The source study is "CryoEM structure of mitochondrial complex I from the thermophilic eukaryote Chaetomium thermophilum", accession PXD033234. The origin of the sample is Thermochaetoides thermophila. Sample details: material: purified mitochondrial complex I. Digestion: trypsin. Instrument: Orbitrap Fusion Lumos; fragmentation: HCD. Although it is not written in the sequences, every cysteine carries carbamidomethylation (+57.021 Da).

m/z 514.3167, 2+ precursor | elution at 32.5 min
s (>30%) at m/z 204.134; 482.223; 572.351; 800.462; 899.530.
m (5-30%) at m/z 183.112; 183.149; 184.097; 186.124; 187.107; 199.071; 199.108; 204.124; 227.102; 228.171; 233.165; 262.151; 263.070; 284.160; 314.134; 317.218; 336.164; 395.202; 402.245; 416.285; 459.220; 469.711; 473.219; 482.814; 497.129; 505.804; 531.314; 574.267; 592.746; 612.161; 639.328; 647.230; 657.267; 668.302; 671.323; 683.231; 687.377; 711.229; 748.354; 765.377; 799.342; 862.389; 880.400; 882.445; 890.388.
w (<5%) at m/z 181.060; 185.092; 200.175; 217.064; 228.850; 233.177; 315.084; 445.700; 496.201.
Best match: KVLDGLNLR
Confidence: 99%
Other candidates: none
Modifications: none
Calculated monoisotopic mass: 1026.6186 Da
Precursor error: +0.3 ppm
Bond coverage: 5 of 8
From protein: Uncharacterized protein (CTHT_0057800, G0SCM9)
Protein's organism: Chaetomium thermophilum
Order taken from the database: G5-L6, N7-R9
Fragment matches: {"y7": 800.462, "y8": 899.530, "y5": 572.351, "y6": 687.377, "precursor-NH3++": 505.804, "b2": 228.171, "y3": 402.245, "a2": 200.175}